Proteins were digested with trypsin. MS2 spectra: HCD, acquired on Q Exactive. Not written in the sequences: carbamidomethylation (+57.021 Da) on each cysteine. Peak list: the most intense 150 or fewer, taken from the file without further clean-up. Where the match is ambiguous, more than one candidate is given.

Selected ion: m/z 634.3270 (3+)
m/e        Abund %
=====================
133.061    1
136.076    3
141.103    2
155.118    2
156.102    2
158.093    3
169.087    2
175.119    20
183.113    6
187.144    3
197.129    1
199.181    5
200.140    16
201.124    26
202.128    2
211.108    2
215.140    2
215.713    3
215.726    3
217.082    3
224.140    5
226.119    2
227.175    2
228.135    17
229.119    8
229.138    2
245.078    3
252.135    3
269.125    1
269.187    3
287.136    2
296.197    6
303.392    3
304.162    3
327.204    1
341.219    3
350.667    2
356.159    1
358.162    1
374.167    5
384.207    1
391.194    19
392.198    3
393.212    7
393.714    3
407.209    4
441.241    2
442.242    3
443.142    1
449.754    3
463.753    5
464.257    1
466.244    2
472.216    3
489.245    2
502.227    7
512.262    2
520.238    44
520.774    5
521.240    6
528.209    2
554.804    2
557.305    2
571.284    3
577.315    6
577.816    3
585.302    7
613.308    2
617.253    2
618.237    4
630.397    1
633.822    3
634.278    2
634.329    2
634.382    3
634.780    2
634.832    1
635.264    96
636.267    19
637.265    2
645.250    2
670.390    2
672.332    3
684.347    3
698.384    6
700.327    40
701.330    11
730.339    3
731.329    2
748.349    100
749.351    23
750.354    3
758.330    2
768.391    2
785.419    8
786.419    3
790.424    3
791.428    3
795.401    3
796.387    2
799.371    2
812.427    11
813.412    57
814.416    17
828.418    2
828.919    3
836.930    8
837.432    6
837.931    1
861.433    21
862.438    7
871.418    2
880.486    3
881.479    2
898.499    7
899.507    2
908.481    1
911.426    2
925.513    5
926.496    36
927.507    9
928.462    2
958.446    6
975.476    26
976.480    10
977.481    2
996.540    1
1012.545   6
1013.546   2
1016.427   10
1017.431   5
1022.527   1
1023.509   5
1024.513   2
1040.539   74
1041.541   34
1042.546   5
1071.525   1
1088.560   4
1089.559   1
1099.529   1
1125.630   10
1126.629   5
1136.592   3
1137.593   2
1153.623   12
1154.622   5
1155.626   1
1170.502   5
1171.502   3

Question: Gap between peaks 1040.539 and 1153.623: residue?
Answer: Gap of 113.084 observed, consistent with residue mass 113.084 for leucine or isoleucine (L/I).

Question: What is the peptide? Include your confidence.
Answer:
- DIGREEILNILDESER, confident

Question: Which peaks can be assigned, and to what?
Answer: y1-NH3 = 158.09; y1 = 175.12; internal-IL-CO = 199.18; internal-LN-CO = 200.14; a2 = 201.12; a2 iso1 = 202.13; b2-H2O = 211.11; internal-ES = 217.08; internal-IL = 227.18; internal-LN = 228.14; b2 = 229.12; internal-LN iso1 = 229.14; internal-DE = 245.08; y2-NH3 = 287.14; y2 = 304.16; internal-ILN = 341.22; b6++ = 350.67; internal-LDE = 358.16; y3-NH3 = 374.17; y3 = 391.19; y3 iso1 = 392.20; b7++ = 407.21; b4 = 442.24; b8++ = 463.75; b8++ iso1 = 464.26; internal-GREE = 472.22; y4-H2O = 502.23; b9-NH3++ = 512.26; y4 = 520.24; b9++ = 520.77; y4 iso1 = 521.24; b5 = 571.28; b10++ = 577.32; b10++ iso1 = 577.82; y5-H2O = 617.25; y5-NH3 = 618.24; p+++ = 634.33; a6 = 672.33; b6 = 700.33; b6 iso1 = 701.33; y6-H2O = 730.34; y6-NH3 = 731.33; y6 = 748.35; y6 iso1 = 749.35; y6 iso2 = 750.35; a7 = 785.42; a7 iso1 = 786.42; b7-H2O = 795.40; b7-NH3 = 796.39; b7 = 813.41; b7 iso1 = 814.42; y14-NH3++ = 828.42; y14-NH3++ iso1 = 828.92; y14++ = 836.93; y14++ iso1 = 837.43; y14++ iso2 = 837.93; y7 = 861.43; y7 iso1 = 862.44; a8 = 898.50; a8 iso1 = 899.51; b8-H2O = 908.48; b8 = 926.50; b8 iso1 = 927.51; y8-NH3 = 958.45; y8 = 975.48; y8 iso1 = 976.48; y8 iso2 = 977.48; a9 = 1012.55; a9 iso1 = 1013.55; b9-H2O = 1022.53; b9-NH3 = 1023.51; b9-NH3 iso1 = 1024.51; b9 = 1040.54; b9 iso1 = 1041.54; b9 iso2 = 1042.55; y9-NH3 = 1071.53; y9 = 1088.56; y9 iso1 = 1089.56; a10 = 1125.63; a10 iso1 = 1126.63; b10-NH3 = 1136.59; b10-NH3 iso1 = 1137.59; b10 = 1153.62; b10 iso1 = 1154.62; b10 iso2 = 1155.63